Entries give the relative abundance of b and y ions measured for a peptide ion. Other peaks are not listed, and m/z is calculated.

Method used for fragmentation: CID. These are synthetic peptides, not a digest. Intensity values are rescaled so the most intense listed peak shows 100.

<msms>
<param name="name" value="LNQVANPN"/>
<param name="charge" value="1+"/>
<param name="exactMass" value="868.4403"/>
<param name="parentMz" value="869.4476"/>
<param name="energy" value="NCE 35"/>
<Mz>344.16 356.19 415.19 455.26 514.26 526.30 640.34 642.32 737.39 756.36</Mz>
<relInt>6.0 3.0 3.0 9.0 2.0 8.0 100.0 5.0 25.0 2.0</relInt>
<assignment>"y3" "b3" "y4" "b4" "y5" "b5" "b6" "y6" "b7" "y7"</assignment>
</msms>

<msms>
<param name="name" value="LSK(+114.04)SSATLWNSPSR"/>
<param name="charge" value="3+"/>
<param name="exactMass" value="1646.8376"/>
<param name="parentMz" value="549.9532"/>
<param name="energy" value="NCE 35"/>
<Mz>175.12 201.12 262.15 280.64 344.68 359.20 373.68 395.21 430.22 443.26 446.24 451.75 480.75 516.27 559.78 560.28 601.81 603.30 617.33 645.33 688.36 693.85 724.37 737.37 746.36 767.88 789.41 859.44 902.49 1088.57</Mz>
<relInt>2.0 9.0 2.0 3.0 1.0 40.0 47.0 4.0 19.0 92.0 75.0 36.0 13.0 5.0 4.0 100.0 35.0 11.0 5.0 18.0 23.0 2.0 10.0 3.0 88.0 14.0 27.0 6.0 51.0 3.0</relInt>
<assignment>"y1" "b2" "y2" "y5^2+" "b6^2+" "y3" "y6^2+" "b7^2+" "y7^2+" "b3" "y4" "b8^2+" "y8^2+" "y9^2+" "y10^2+" "y5" "b10^2+" "y11^2+" "b5" "b11^2+" "b6" "b12^2+" "y12^2+" "b13^2+" "y6" "y13^2+" "b7" "y7" "b8" "b9"</assignment>
</msms>

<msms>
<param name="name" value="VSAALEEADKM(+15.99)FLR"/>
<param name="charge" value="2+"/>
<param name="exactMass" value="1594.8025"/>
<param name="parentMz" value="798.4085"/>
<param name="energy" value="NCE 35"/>
<Mz>435.27 571.31 582.31 634.32 654.81 669.84 700.35 705.36 710.40 711.35 748.87 771.39 825.43 886.42 896.47 1025.51 1154.55 1267.64 1421.70</Mz>
<relInt>14.3 14.3 21.4 35.7 14.3 21.4 14.3 35.7 100.0 28.6 21.4 14.3 21.4 35.7 35.7 57.1 57.1 28.6 14.3</relInt>
<assignment>"y3" "b6" "y4" "y10^2+" "b12^2+" "y11^2+" "b7" "y12^2+" "y5" "b13^2+" "y13^2+" "b8" "y6" "b9" "y7" "y8" "y9" "y10" "b13"</assignment>
</msms>

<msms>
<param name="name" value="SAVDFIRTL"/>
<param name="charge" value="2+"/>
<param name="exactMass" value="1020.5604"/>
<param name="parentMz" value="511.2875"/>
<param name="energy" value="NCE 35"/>
<Mz>159.08 233.15 258.14 373.17 382.72 389.25 432.25 445.74 467.77 502.33 520.24 633.32 649.40 764.43 789.43 863.50 890.47</Mz>
<relInt>2.0 3.0 3.0 4.0 2.0 13.0 11.0 13.0 7.0 100.0 3.0 5.0 5.0 12.0 6.0 6.0 3.0</relInt>
<assignment>"b2" "y2" "b3" "b4" "y6^2+" "y3" "y7^2+" "b8^2+" "y8^2+" "y4" "b5" "b6" "y5" "y6" "b7" "y7" "b8"</assignment>
</msms>

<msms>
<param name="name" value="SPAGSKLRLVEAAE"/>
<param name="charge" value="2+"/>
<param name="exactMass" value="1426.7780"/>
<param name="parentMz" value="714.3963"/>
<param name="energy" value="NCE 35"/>
<Mz>219.10 256.13 290.13 313.15 400.18 419.18 455.78 505.31 514.81 518.25 528.28 558.32 569.83 586.84 605.35 622.35 631.33 640.87 641.36 670.88 787.43 797.46 900.51 910.55 1009.62 1028.61 1115.64 1138.66 1172.66 1209.69 1243.70 1280.73</Mz>
<relInt>3.0 4.0 1.0 3.0 4.0 8.0 3.0 12.0 2.0 5.0 8.0 4.0 41.0 18.0 51.0 25.0 3.0 97.0 100.0 17.0 12.0 8.0 19.0 9.0 36.0 8.0 5.0 9.0 15.0 2.0 4.0 2.0</relInt>
<assignment>"y2" "b3" "y3" "b4" "b5" "y4" "b9^2+" "b10^2+" "y9^2+" "y5" "b6" "y10^2+" "b11^2+" "y11^2+" "b12^2+" "y12^2+" "y6" "b13^2+" "b7" "y13^2+" "y7" "b8" "y8" "b9" "b10" "y9" "y10" "b11" "y11" "b12" "y12" "b13"</assignment>
</msms>

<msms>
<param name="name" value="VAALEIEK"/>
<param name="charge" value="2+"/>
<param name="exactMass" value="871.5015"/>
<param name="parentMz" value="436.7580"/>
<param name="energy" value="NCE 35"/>
<Mz>147.11 171.11 242.15 351.71 355.23 389.24 518.28 631.37 702.40 726.40 773.44</Mz>
<relInt>1.0 25.0 6.0 2.0 3.0 2.0 8.0 14.0 100.0 3.0 15.0</relInt>
<assignment>"y1" "b2" "b3" "y6^2+" "b4" "y3" "y4" "y5" "y6" "b7" "y7"</assignment>
</msms>

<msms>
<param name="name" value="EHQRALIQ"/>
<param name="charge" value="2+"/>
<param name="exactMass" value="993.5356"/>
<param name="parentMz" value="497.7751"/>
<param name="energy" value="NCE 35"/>
<Mz>147.08 260.16 267.11 368.20 373.24 395.17 424.74 433.25 444.28 600.38 622.31 728.44 735.39 848.47</Mz>
<relInt>57.1 100.0 28.6 14.3 7.1 7.1 85.7 35.7 7.1 28.6 7.1 71.4 50.0 92.9</relInt>
<assignment>"y1" "y2" "b2" "b6^2+" "y3" "b3" "b7^2+" "y7^2+" "y4" "y5" "b5" "y6" "b6" "b7"</assignment>
</msms>